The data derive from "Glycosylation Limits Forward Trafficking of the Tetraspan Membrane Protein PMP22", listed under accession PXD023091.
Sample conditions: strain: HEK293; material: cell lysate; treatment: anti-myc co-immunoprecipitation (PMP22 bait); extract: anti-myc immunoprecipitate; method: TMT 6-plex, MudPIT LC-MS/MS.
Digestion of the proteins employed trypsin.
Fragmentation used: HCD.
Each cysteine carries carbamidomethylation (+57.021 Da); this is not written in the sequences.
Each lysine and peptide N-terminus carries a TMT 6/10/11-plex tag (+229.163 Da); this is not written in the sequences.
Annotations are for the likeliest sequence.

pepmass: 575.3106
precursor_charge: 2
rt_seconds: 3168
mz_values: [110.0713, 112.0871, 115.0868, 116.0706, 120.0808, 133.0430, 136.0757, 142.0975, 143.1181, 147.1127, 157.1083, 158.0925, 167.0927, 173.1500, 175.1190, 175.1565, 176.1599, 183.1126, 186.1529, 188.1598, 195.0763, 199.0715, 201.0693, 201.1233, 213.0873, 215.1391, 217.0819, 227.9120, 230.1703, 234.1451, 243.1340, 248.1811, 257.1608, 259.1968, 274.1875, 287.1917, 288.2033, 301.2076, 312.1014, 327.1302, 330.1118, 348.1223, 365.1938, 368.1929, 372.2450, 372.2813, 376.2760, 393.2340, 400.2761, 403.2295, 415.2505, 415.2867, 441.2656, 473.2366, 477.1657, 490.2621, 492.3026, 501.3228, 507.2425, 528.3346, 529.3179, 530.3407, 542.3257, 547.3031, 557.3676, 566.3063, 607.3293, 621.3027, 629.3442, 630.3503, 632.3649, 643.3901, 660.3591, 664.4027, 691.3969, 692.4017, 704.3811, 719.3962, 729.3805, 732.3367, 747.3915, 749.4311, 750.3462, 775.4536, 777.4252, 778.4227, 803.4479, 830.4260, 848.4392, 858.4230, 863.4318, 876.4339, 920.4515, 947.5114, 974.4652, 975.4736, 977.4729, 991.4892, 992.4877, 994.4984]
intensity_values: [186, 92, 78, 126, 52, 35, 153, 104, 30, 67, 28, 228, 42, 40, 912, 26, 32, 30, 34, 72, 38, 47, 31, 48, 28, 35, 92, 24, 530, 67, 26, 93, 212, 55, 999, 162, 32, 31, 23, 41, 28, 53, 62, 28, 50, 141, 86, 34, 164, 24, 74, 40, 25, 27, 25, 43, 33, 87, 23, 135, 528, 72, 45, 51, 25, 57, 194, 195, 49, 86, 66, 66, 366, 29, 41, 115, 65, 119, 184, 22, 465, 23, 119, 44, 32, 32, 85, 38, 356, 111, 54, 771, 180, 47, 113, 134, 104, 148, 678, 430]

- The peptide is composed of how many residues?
  Its length is 8 residues.

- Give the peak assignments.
  m/z 175.1190: y(1) +R
m/z 274.1875: y(2) +V
m/z 403.2295: y(3) +E
m/z 490.2621: y(4) +S
m/z 621.3027: y(5) +M
m/z 750.3462: y(6) +E
m/z 863.4318: y(7) +I
m/z 287.1917: b(1) +G
m/z 400.2761: b(2) +I
m/z 529.3179: b(3) +E
m/z 660.3591: b(4) +M
m/z 747.3915: b(5) +S
m/z 876.4339: b(6) +E
m/z 157.1083: y(1)-H2O
m/z 158.0925: y(1)-NH3
m/z 257.1608: y(2)-NH3
m/z 473.2366: y(4)-NH3
m/z 732.3367: y(6)-H2O
m/z 729.3805: b(5)-H2O
m/z 858.4230: b(6)-H2O
m/z 259.1968: a(1)
m/z 372.2813: a(2)
m/z 501.3228: a(3)
m/z 632.3649: a(4)
m/z 719.3962: a(5)
m/z 848.4392: a(6)
m/z 566.3063: prec-H2O^2
m/z 199.0715: internal-SE-H2O
m/z 215.1391: internal-IE-CO
m/z 217.0819: internal-SE
m/z 243.1340: internal-IE
m/z 330.1118: internal-EMS-H2O
m/z 348.1223: internal-EMS
m/z 477.1657: internal-EMSE
m/z 112.0871: Imm-R-NH3
m/z 230.1703: intact tag

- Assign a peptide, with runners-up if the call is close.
  GIEMSEVR (0.99)

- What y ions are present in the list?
  y1, y2, y3, y4, y5, y6 and y7.

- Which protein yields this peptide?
  Dihydrolipoyl dehydrogenase, mitochondrial (DLD, P09622), residues 110 to 117.

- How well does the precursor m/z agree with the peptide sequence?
  The calculated m/z is 575.3104, so the error is +0.3 ppm.